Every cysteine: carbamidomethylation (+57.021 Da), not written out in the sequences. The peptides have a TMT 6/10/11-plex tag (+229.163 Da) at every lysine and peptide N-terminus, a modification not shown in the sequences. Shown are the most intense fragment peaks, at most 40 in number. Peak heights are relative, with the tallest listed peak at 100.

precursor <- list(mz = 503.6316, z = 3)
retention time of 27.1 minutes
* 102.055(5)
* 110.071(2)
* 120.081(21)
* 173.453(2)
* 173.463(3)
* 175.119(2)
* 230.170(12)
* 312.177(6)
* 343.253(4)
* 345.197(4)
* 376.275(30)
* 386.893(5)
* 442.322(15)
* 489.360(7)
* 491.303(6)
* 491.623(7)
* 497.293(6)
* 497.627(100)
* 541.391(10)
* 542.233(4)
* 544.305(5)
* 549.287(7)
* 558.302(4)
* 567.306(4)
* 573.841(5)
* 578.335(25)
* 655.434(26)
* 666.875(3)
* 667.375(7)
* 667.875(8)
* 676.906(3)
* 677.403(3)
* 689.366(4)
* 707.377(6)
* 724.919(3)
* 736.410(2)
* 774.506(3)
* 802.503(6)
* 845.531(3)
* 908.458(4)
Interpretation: LVVNFESDK
Reliability: firm, 99%
Mods: only the fixed ones; Molecular formula: C63[13C]8H115N13[15N]2O20; Precursor error: +5.2 ppm; Order not fixed by the main ion series: none
Explained peaks:
102.055  imm. E
120.081  imm. F
230.170  tag ion
343.253  b1
376.275  y1
442.322  b2
491.303  y2
497.627  precursor-H2O+++
541.391  b3
578.335  y3
655.434  b4
689.366  y4-H2O
707.377  y4
774.506  a5
802.503  b5

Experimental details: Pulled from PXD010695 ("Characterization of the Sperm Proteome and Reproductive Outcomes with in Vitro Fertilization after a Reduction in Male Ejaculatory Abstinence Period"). The sample was prepared from Homo sapiens. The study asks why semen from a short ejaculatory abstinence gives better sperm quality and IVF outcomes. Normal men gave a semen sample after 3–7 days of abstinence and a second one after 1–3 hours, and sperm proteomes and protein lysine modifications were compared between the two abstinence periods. The sample: material: sperm from semen; clinical group: normal. Protease used: trypsin. Fragment spectra were generated by HCD and measured on Orbitrap Fusion.